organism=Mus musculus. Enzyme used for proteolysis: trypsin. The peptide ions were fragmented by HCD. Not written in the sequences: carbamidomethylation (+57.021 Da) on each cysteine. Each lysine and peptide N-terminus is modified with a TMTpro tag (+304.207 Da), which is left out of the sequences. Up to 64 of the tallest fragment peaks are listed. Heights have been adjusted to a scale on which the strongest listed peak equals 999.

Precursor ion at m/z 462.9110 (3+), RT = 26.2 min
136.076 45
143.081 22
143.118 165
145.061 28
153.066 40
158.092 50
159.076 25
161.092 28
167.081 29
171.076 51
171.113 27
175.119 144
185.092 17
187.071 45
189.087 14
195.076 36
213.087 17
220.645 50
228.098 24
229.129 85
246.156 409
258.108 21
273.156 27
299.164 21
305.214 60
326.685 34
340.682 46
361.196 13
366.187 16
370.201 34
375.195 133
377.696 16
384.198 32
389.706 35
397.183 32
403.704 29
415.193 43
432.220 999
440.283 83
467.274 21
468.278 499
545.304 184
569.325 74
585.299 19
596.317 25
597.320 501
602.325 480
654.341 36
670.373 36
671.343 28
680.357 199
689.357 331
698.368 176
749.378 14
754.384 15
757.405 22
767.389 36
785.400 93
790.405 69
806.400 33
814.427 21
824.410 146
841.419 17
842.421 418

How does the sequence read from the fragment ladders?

Converting the precursor at m/z 462.9110 (3+) to neutral mass gives 1385.711 Da.

Take water plus a proton (19.018) as the start and read the y series from the C-terminus:
y1 175.119: +156.101 = R
y2 246.156: +71.037 = A
y3 375.195: +129.039 = E
y4 432.220: +57.025 = G
y5 545.304: +113.084 = L/I
y6 602.325: +57.021 = G
y7 689.357: +87.032 = S
y8 790.405: +101.048 = T
Delta mass, final y ion to intact peptide (MH+): 596.31 = maybe E + Y, after taking off the terminal +304.21; order not shown

Start at 1.007 (a proton) and follow the b series from the N-terminus:
b1 468.278: +467.271 = Y with the terminal +304.21
b2 597.320: +129.042 = E
b3 698.368: +101.048 = T
b4 785.400: +87.032 = S
b5 842.421: +57.021 = G

Assigned peptide YETSGIGEAR, theoretical mass 1385.711 Da. Caveat: nothing in these steps tells L from I.

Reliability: 99%
Peak annotations: 136.076 is immonium Y, 143.118 is GI-CO internal, 145.061 is SG internal, 158.092 is y1-NH3, 159.076 is GE-CO internal, 161.092 is TS-CO internal, 171.076 is TS-H2O internal, 171.113 is GI internal, 175.119 is y1, 187.071 is GE internal, 189.087 is TS internal, 229.129 is y2-NH3, 246.156 is y2, 258.108 is GEA internal, 273.156 is y5++, 305.214 is tag ion, 375.195 is y3, 415.193 is y4-NH3, 432.220 is y4, 440.283 is a1, 468.278 is b1, 545.304 is y5, 569.325 is a2, 585.299 is y6-NH3, 597.320 is b2, 602.325 is y6, 670.373 is a3, 671.343 is y7-H2O, 680.357 is b3-H2O, 689.357 is y7, 698.368 is b3, 757.405 is a4, 767.389 is b4-H2O, 785.400 is b4, 790.405 is y8, 814.427 is a5, 824.410 is b5-H2O, 842.421 is b5